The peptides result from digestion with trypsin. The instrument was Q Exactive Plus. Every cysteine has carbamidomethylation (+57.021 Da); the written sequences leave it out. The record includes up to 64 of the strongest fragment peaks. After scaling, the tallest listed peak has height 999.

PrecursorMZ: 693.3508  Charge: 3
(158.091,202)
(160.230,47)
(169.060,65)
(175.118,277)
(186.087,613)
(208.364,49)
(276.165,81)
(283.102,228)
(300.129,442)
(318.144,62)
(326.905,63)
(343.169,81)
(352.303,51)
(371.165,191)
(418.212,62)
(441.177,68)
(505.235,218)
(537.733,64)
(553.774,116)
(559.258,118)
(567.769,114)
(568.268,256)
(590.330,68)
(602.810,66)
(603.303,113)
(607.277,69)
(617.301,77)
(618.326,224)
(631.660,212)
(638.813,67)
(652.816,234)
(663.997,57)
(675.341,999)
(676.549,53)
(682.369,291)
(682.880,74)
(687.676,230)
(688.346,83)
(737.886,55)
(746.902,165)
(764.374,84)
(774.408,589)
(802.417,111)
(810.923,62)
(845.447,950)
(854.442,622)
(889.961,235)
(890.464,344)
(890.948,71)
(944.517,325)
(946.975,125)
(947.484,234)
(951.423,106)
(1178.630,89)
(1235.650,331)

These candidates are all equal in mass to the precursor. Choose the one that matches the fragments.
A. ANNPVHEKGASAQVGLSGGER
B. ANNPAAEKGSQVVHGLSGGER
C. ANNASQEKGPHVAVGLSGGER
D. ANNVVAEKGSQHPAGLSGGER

Answer: C
The number of matched b and y ions is 13 for A, 9 for B, 22 for C and 9 for D.

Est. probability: 99%
Peak identities:
175.118 → y1
418.212 → y4
505.235 → y5
618.326 → y6
675.341 → y7
774.408 → y8
845.447 → y9
944.517 → y10
1178.630 → y12
1235.650 → y13
682.369 → y14^2
746.902 → y15^2
810.923 → y16^2
854.442 → y17^2
889.961 → y18^2
946.975 → y19^2
631.660 → y19^3
186.087 → b2
300.129 → b3
371.165 → b4
567.769 → b11^2
617.301 → b12^2
652.816 → b13^2
343.169 → y3-18
737.886 → y15-18^2
802.417 → y16-17^2
169.060 → b2-17
283.102 → b3-17
441.177 → b5-17
559.258 → b11-17^2
158.091 → a2
687.676 → precursor-17^3
890.464 → y18^2 isotope
947.484 → y19^2 isotope